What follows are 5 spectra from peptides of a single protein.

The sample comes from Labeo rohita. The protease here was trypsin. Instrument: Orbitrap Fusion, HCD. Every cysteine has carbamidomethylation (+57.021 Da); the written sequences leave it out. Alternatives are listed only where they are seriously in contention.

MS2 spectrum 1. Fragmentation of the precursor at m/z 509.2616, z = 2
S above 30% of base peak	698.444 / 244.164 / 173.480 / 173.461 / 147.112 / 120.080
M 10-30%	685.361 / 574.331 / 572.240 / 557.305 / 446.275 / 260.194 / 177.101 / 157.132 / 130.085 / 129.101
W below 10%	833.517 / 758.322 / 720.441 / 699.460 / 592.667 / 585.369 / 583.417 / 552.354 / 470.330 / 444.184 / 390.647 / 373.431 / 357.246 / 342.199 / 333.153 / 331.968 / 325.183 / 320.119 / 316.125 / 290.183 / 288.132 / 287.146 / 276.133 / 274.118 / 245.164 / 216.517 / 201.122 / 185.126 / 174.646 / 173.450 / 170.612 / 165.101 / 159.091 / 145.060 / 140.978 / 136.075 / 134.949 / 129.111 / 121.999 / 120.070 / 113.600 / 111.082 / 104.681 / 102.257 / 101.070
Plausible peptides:
* [Gln->pyro-Glu]-QGFQQWLK: 99%
Annotation:
Imm-Q 101.070
Imm-F 120.080
y1-H2O+ 129.101
y1-NH3+ 130.085
y1+ 147.112
Imm-W 159.091
y2+ 260.194
a3+ 288.132
b3+ 316.125
internal GFQ 333.153
b4+ 444.184
y3+ 446.275
y4-NH3+ 557.305
b5+ 572.240
y4+ 574.331
y5-NH3+ 685.361
b6+ 758.322
Likely interfering peptide: DGFDILLPK [z=2] - y2+ 244.164, b3+ 320.119, y3+ 357.246, y4+ 470.330, y5+ 583.417

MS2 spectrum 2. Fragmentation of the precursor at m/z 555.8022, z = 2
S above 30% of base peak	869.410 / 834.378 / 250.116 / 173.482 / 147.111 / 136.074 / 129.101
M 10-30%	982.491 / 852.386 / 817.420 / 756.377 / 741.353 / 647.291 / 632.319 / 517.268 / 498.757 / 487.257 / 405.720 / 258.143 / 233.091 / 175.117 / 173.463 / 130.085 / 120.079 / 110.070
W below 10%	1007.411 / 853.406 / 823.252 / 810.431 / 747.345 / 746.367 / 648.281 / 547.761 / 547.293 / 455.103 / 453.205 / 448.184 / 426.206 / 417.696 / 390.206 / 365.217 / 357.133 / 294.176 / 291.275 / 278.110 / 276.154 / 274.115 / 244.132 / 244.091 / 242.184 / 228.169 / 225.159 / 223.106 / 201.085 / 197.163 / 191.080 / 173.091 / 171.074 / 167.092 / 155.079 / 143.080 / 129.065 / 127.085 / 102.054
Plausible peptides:
* KIQSSAMAFK: 99%
Annotation:
Imm-F 120.079
y1-H2O+ 129.101
y1-NH3+ 130.085
y1+ 147.111
b2-NH3+ 225.159
b2+ 242.184
y2+ 294.176
y3+ 365.217
y8-H2O++ 426.206
y7+ 741.353
b8+ 817.420
y8-NH3+ 852.386
y8+ 869.410
y9+ 982.491

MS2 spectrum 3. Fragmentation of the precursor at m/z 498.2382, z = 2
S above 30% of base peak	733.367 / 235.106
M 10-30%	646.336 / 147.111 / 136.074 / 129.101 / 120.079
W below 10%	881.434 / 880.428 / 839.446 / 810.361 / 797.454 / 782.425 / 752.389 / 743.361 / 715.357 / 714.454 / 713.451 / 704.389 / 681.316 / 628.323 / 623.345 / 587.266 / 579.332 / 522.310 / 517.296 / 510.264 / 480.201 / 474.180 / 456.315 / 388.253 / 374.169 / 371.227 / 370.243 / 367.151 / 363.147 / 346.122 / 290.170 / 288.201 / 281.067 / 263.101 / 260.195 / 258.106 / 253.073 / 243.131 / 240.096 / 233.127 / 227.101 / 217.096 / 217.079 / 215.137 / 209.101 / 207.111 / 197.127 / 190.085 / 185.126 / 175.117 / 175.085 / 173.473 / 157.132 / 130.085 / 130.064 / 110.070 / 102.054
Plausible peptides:
* DFSEEQLK: 99%
Annotation:
Imm-E 102.054
Imm-F 120.079
y1-H2O+ 129.101
y1-NH3+ 130.085
y1+ 147.111
internal SE 217.079
a2+ 235.106
internal EQ-H2O 240.096
internal EQ 258.106
y2+ 260.195
b2+ 263.101
internal SEE 346.122
y3-H2O+ 370.243
y3-NH3+ 371.227
y3+ 388.253
internal SEEQ 474.180
y4+ 517.296
y5-H2O+ 628.323
y5+ 646.336
y6-H2O+ 715.357
y6+ 733.367
y7+ 880.428

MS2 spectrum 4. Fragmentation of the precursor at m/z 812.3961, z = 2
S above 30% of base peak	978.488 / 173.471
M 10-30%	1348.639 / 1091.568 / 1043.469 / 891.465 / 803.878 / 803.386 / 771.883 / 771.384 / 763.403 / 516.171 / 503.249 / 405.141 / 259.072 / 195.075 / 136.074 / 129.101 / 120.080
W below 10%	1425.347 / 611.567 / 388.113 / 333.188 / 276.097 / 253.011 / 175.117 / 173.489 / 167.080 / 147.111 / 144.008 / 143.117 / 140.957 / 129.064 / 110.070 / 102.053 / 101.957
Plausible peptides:
* QM[Oxidation]EQISQFLGAAER: 99%
Annotation:
Imm-E 102.053
Imm-F 120.080
internal GA 129.064
y1+ 175.117
b2-NH3+ 259.072
b2+ 276.097
b3-NH3+ 388.113
b3+ 405.141
y5+ 503.249
b4-NH3+ 516.171
y7+ 763.403
p-H2O++ 803.386
p-NH3++ 803.878
y8+ 891.465
y9+ 978.488
y10+ 1091.568

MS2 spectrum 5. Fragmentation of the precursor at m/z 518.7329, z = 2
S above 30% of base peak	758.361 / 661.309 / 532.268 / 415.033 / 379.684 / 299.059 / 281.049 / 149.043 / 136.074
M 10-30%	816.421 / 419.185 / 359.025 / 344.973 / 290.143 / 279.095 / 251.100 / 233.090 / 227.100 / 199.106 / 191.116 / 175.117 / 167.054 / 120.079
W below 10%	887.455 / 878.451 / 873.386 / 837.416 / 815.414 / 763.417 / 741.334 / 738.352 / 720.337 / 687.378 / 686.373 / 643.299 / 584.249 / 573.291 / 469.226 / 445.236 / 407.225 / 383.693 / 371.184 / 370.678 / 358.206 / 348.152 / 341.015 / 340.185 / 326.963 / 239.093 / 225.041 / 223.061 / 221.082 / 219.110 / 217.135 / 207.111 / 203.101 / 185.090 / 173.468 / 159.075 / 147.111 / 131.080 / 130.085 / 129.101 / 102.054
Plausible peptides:
* YDPELEDR: 99%
Annotation:
Imm-E 102.054
Imm-Y 136.074
y1+ 175.117
internal PE-CO 199.106
internal PE 227.100
a2+ 251.100
b2+ 279.095
y2+ 290.143
internal PEL 340.185
a3+ 348.152
y6-H2O++ 370.678
y6++ 379.684
y3+ 419.185
internal PELE 469.226
y4+ 532.268
internal PELED 584.249
y5-H2O+ 643.299
y5+ 661.309
y6-NH3+ 741.334
y6+ 758.361
y7+ 873.386
Likely interfering peptide: FAELQSPNK [z=2] - y1+ 147.111, b2+ 219.110, y3+ 358.206, y4+ 445.236, y5+ 573.291, y6+ 686.373, y7+ 815.414

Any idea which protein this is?
Transgelin (ROHU_005320, A0A498LHR2).

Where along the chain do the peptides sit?
YDPELEDR (22-29), QGFQQWLK (50-57), KIQSSAMAFK (78-87), QMEQISQFLGAAER (88-101), DFSEEQLK (160-167).

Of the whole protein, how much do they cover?
The coverage comes to 48 of 201 residues, or 24%.